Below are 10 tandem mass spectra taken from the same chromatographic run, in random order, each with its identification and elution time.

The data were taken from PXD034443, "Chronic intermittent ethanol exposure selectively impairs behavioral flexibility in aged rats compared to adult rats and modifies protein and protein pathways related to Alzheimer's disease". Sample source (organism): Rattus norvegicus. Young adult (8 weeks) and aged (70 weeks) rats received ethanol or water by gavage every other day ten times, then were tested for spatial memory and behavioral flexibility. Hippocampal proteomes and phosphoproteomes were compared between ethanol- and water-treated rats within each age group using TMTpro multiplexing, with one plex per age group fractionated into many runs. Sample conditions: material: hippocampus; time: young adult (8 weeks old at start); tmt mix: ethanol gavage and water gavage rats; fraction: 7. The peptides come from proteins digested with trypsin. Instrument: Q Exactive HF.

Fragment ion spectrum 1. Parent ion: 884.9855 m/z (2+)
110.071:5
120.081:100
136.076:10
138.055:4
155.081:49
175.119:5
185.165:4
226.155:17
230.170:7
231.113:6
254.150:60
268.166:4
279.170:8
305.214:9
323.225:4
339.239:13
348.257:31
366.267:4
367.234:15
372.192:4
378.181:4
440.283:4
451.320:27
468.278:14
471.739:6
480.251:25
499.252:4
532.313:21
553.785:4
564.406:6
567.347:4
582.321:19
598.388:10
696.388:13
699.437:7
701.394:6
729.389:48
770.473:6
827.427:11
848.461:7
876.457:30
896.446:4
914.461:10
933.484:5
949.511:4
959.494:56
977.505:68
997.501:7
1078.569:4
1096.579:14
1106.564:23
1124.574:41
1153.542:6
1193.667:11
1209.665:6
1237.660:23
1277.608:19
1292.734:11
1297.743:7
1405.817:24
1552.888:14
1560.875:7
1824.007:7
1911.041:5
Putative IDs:
1) [+304.2071]-YNFFTFLPGVLF 99%
Fragment matches:
279.17: y_2
532.31: y_5
468.28: b_1
582.32: b_2
729.39: b_3
876.46: b_4
977.51: b_5
1124.57: b_6
1237.66: b_7
959.49: b_5-H2O
1106.56: b_6-H2O
440.28: a_1
701.39: a_3
848.46: a_4
949.51: a_5
1096.58: a_6
1209.67: a_7
155.08: internal-PG
254.15: internal-PGV
268.17: internal-LPG
367.23: internal-LPGV
120.08: imm(F)
136.08: imm(Y)
305.21: whole tag
Eluted at 110.3 min

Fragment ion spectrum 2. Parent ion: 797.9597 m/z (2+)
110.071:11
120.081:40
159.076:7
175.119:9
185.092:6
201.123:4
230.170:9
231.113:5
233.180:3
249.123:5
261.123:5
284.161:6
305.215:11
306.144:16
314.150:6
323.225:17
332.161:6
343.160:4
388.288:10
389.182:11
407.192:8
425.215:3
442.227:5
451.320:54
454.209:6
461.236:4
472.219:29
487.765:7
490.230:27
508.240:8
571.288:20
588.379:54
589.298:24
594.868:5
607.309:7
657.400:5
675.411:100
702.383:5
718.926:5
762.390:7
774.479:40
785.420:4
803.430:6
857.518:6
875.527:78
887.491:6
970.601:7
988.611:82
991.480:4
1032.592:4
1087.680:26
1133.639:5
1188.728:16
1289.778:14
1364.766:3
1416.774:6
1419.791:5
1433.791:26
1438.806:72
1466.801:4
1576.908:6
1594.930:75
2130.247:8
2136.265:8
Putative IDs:
1) SAFTTVLTVSHK[+304.2071] 99%
Fragment matches:
451.32: y_1
588.38: y_2
675.41: y_3
774.48: y_4
875.53: y_5
988.61: y_6
1087.68: y_7
1188.73: y_8
594.87: y_8 2+
1289.78: y_9
718.93: y_10 2+
159.08: b_2
306.14: b_3
407.19: b_4
508.24: b_5
607.31: b_6
657.40: y_3-H2O
857.52: y_5-H2O
970.60: y_6-H2O
389.18: b_4-H2O
490.23: b_5-H2O
589.30: b_6-H2O
702.38: b_7-H2O
803.43: b_8-H2O
201.12: internal-TV
231.11: internal-FT-H2O
249.12: internal-FT
425.22: internal-TVSH
110.07: imm(H)
120.08: imm(F)
305.22: whole tag
Eluted at 63.4 min

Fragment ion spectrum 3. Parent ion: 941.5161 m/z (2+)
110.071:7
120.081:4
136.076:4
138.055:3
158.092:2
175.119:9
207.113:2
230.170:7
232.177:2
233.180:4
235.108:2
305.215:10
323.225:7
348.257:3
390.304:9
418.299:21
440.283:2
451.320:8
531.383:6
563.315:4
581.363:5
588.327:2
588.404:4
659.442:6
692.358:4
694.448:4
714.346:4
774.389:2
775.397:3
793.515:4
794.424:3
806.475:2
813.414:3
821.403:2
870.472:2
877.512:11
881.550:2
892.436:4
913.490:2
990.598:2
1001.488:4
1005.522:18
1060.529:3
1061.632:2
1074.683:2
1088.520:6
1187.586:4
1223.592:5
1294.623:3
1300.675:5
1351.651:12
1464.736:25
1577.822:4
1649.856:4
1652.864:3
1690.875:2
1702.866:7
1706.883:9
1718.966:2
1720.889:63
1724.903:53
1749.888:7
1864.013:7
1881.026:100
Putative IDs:
1) [+304.2071]-ILGAW[+31.9898]LAEETSSLR 90%
Fragment matches:
175.12: y_1
563.32: y_5
692.36: y_6
821.40: y_7
892.44: y_8
1005.52: y_9
1223.59: y_10
1294.62: y_11
1351.65: y_12
1464.74: y_13
418.30: b_1
531.38: b_2
588.40: b_3
659.44: b_4
877.51: b_5
990.60: b_6
1061.63: b_7
158.09: y_1-NH3
390.30: a_1
305.22: whole tag
Eluted at 94.3 min

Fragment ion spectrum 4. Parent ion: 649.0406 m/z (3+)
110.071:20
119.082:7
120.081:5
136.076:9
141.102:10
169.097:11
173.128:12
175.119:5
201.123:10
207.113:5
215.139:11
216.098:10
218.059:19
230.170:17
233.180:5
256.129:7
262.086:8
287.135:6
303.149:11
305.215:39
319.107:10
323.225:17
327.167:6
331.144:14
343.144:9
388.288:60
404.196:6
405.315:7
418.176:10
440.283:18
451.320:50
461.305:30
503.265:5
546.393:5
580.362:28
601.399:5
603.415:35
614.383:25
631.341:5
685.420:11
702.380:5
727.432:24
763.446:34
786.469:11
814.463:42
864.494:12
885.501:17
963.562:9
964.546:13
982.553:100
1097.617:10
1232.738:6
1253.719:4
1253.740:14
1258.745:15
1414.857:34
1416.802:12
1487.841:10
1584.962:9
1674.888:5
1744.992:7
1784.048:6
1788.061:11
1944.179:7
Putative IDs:
1) VTC[+57.0215]GIK[+304.2071]PASFEK[+304.2071] 99%
Fragment matches:
451.32: y_1
580.36: y_2
727.43: y_3
814.46: y_4
885.50: y_5
982.55: y_6
1414.86: y_7
1584.96: y_9
1744.99: y_10
201.12: b_2
418.18: b_4
963.56: b_6
964.55: y_6-H2O
864.49: y_10-NH3 2+
343.14: b_3-H2O
173.13: a_2
256.13: internal-PAS
319.11: internal-TC[+57.0215]G
331.14: internal-C[+57.0215]GI
601.40: internal-K[+304.2071]PA
603.42: internal-GIK[+304.2071]
763.45: internal-C[+57.0215]GIK[+304.2071]
120.08: imm(F)
305.22: whole tag
Eluted at 55.9 min

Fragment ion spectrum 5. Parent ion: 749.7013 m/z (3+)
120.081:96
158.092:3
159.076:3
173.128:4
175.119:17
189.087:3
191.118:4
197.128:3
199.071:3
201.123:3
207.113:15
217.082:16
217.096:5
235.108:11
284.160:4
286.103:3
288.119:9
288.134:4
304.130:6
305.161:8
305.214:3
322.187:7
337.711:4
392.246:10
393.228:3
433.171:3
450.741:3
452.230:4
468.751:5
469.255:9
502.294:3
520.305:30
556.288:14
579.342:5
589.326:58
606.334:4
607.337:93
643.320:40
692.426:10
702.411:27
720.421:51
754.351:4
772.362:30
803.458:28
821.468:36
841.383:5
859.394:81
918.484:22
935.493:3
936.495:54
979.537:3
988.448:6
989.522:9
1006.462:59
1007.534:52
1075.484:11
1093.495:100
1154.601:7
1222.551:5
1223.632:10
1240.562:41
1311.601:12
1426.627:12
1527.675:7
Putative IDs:
1) [+304.2071]-SQSLTN[+0.9840]AFSFSESSFFR 99%
Fragment matches:
175.12: y_1
322.19: y_2
469.26: y_3
556.29: y_4
643.32: y_5
772.36: y_6
859.39: y_7
1006.46: y_8
1093.50: y_9
1240.56: y_10
1311.60: y_11
1426.63: y_12
1527.68: y_13
392.25: b_1
520.31: b_2
607.34: b_3
720.42: b_4
821.47: b_5
936.50: b_6
1007.53: b_7
1154.60: b_8
158.09: y_1-NH3
305.16: y_2-NH3
452.23: y_3-NH3
754.35: y_6-H2O
841.38: y_7-H2O
988.45: y_8-H2O
1075.48: y_9-H2O
1222.55: y_10-H2O
502.29: b_2-H2O
589.33: b_3-H2O
702.41: b_4-H2O
803.46: b_5-H2O
918.48: b_6-H2O
989.52: b_7-H2O
1223.63: b_9-H2O
579.34: a_3
692.43: a_4
979.54: a_7
173.13: internal-SL-CO
189.09: internal-TN[+0.9840]-CO
199.07: internal-TN[+0.9840]-H2O
201.12: internal-SL
207.11: internal-FS-CO
217.08: internal-TN[+0.9840]
217.10: internal-FS-H2O
235.11: internal-FS
288.12: internal-TN[+0.9840]A
120.08: imm(F)
305.21: whole tag
Eluted at 102.5 min

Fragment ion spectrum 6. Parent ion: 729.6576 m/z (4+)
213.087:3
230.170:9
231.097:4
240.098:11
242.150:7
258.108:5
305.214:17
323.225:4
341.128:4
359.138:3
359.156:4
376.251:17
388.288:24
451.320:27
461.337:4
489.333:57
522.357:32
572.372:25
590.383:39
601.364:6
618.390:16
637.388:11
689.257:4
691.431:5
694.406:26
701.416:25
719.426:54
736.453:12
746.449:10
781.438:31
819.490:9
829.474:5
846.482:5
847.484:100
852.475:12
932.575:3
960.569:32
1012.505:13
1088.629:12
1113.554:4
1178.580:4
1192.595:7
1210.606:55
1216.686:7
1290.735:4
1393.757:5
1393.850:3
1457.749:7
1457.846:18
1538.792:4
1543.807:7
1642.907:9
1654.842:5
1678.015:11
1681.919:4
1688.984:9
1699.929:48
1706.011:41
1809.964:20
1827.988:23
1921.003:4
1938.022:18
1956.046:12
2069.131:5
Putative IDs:
1) [+304.2071]-AITEQLQQGK[+304.2071]PTC[+57.0215]ASGDAK[+304.2071] 99%
Fragment matches:
451.32: y_1
522.36: y_2
637.39: y_3
694.41: y_4
781.44: y_5
852.48: y_6
1012.51: y_7
1113.55: y_8
1210.61: y_9
1642.91: y_10
1699.93: y_11
1827.99: y_12
1956.05: y_13
2069.13: y_14
376.25: b_1
489.33: b_2
590.38: b_3
719.43: b_4
847.48: b_5
960.57: b_6
1088.63: b_7
1216.69: b_8
1706.01: b_10
1192.60: y_9-H2O
1681.92: y_11-H2O
1809.96: y_12-H2O
1938.02: y_13-H2O
572.37: b_3-H2O
701.42: b_4-H2O
829.47: b_5-H2O
1688.98: b_10-NH3
461.34: a_2
691.43: a_4
819.49: a_5
932.58: a_6
1678.02: a_10
213.09: internal-TE-H2O
231.10: internal-TE
240.10: internal-EQ-H2O
242.15: internal-QL
258.11: internal-EQ
341.13: internal-PTC[+57.0215]-H2O
359.14: internal-PTC[+57.0215]
359.16: internal-TEQ
618.39: internal-QGK[+304.2071]
746.45: internal-QQGK[+304.2071]
305.21: whole tag
Eluted at 60.7 min

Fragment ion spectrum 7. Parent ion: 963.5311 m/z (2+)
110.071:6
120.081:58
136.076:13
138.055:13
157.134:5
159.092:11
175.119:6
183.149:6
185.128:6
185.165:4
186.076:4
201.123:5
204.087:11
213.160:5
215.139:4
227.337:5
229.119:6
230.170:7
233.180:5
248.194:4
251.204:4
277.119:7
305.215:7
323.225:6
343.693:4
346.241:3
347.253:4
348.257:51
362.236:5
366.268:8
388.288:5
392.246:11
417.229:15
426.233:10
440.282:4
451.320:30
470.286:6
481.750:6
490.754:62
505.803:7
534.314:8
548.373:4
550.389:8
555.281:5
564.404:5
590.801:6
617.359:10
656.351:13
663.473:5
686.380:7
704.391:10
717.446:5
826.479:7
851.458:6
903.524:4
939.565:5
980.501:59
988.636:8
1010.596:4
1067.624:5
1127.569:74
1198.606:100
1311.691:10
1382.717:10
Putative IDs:
1) [+304.2071]-GPGTSFEFALAIVEAL 99%
Fragment matches:
362.24: b_1
617.36: b_4
704.39: b_5
851.46: b_6
980.50: b_7
1127.57: b_8
1198.61: b_9
1311.69: b_10
1382.72: b_11
185.13: y_2-H2O
686.38: b_5-H2O
185.17: internal-IV-CO
201.12: internal-VE-CO
213.16: internal-IV
229.12: internal-VE
277.12: internal-FE
120.08: imm(F)
305.22: whole tag
Eluted at 110.3 min

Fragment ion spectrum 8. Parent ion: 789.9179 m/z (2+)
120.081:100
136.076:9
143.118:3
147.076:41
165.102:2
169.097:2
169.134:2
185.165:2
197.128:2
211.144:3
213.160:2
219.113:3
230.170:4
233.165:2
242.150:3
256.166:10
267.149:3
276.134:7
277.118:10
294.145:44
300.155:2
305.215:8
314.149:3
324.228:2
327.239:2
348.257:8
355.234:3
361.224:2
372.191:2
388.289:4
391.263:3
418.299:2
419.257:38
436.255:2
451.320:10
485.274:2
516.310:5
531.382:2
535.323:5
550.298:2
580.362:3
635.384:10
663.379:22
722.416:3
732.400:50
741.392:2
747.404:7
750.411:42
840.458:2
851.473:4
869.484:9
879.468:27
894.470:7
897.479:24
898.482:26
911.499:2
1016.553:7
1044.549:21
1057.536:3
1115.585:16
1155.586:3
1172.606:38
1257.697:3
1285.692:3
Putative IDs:
1) [+304.2071]-NPFSFFAGIFQ 99%
Fragment matches:
147.08: y_1
294.15: y_2
419.26: b_1
516.31: b_2
663.38: b_3
750.41: b_4
897.48: b_5
1044.55: b_6
1115.59: b_7
1172.61: b_8
1285.69: b_9
276.13: y_2-H2O
277.12: y_2-NH3
732.40: b_4-H2O
879.47: b_5-H2O
1155.59: b_8-NH3
391.26: a_1
635.38: a_3
722.42: a_4
869.48: a_5
1016.55: a_6
1257.70: a_9
219.11: internal-FA
242.15: internal-AGI
120.08: imm(F)
305.22: whole tag
898.48: b_5 isotope
Eluted at 109.4 min

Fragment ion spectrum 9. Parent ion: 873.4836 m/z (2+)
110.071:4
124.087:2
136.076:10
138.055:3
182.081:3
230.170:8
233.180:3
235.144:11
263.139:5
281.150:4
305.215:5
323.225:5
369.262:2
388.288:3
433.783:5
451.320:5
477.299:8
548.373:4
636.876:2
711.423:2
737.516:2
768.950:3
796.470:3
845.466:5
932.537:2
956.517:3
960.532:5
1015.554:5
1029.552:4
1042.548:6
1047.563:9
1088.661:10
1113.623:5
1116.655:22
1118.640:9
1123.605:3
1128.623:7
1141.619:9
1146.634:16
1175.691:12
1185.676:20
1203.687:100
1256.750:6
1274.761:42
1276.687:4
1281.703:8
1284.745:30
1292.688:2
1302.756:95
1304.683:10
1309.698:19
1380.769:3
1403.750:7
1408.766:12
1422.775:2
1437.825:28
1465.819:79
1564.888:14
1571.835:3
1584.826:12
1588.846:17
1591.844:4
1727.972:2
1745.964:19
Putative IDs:
1) [+304.2071]-K[+304.2071]ESYSVYVY 99%
Fragment matches:
182.08: y_1
281.15: y_2
737.52: b_1
1116.66: b_4
1203.69: b_5
1302.76: b_6
1465.82: b_7
1564.89: b_8
263.14: y_2-H2O
1185.68: b_5-H2O
1284.75: b_6-H2O
1088.66: a_4
1175.69: a_5
1274.76: a_6
1437.83: a_7
1745.96: precursor
136.08: imm(Y)
305.22: whole tag
Eluted at 73.3 min

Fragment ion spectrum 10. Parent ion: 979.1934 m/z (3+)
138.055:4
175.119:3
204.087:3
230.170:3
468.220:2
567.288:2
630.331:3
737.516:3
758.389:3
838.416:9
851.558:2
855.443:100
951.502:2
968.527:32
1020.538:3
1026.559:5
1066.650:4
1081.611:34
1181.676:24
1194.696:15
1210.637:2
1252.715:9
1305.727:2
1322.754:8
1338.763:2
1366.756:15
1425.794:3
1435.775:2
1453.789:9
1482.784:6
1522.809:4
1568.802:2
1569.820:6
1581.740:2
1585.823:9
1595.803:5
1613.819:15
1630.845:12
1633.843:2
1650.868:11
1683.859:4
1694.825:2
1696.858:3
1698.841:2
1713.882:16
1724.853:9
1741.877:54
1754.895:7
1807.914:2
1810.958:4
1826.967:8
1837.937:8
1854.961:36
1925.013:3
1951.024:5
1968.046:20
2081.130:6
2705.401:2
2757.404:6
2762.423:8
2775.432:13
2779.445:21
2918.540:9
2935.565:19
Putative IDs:
1) [+304.2071]-K[+304.2071]NTNDANSC[+57.0215]QIIIPQNQVNR 99%
Fragment matches:
175.12: y_1
630.33: y_5
758.39: y_6
855.44: y_7
968.53: y_8
1081.61: y_9
1194.70: y_10
1322.75: y_11
1482.78: y_12
1569.82: y_13
1683.86: y_14
1754.90: y_15
737.52: b_1
851.56: b_2
1066.65: b_4
1181.68: b_5
1252.72: b_6
1366.76: b_7
1453.79: b_8
1613.82: b_9
1741.88: b_10
1854.96: b_11
1968.05: b_12
2081.13: b_13
1210.64: b_16 2+
838.42: y_7-NH3
951.50: y_8-NH3
1305.73: y_11-NH3
1435.78: b_8-H2O
1595.80: b_9-H2O
1724.85: b_10-NH3
1837.94: b_11-NH3
1951.02: b_12-NH3
1338.76: a_7
1425.79: a_8
1585.82: a_9
1713.88: a_10
1826.97: a_11
2935.57: precursor
468.22: internal-PQNQ
567.29: internal-PQNQV
Eluted at 55.7 min